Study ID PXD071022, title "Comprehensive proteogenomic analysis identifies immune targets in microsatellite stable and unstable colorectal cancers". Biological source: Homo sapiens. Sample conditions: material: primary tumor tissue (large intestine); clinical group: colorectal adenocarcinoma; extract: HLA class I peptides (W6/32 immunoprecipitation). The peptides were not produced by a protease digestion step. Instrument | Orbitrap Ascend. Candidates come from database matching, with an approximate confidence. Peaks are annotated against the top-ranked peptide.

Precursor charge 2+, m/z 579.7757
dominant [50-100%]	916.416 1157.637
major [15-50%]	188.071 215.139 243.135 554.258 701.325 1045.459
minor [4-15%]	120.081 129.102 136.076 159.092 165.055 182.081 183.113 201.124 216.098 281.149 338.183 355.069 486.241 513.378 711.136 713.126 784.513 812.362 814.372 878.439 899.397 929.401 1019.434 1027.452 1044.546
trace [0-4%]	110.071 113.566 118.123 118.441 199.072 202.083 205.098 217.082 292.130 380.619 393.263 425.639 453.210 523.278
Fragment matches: 182.081 y1+ +Y, 338.183 y2+ +R, 453.210 y3+ +D, 554.258 y4+ +T, 701.325 y5+ +F, 916.416 y7+ +SQ, 1045.459 y8+ +E, 243.135 b2+ +LE, 812.362 y6-NH3+, 899.397 y7-NH3+, 1027.452 y8-H2O+, 215.139 a2+, 199.072 int. ES-H2O, 216.098 int. SQ, 217.082 int. ES, 120.081 imm(F), 136.076 imm(Y)
Top hit: LESQFTDRY
Assignment confidence: near certain, 99%
Mods: none | Calculated monoisotopic mass: 1157.5353 Da | Share of listed intensity explained: 57% | Cleavages seen: 7 of 8 | Taxon: Homo sapiens | Precursor neutral mass: 1157.537 Da | Stretches of unproven order: S3-Q4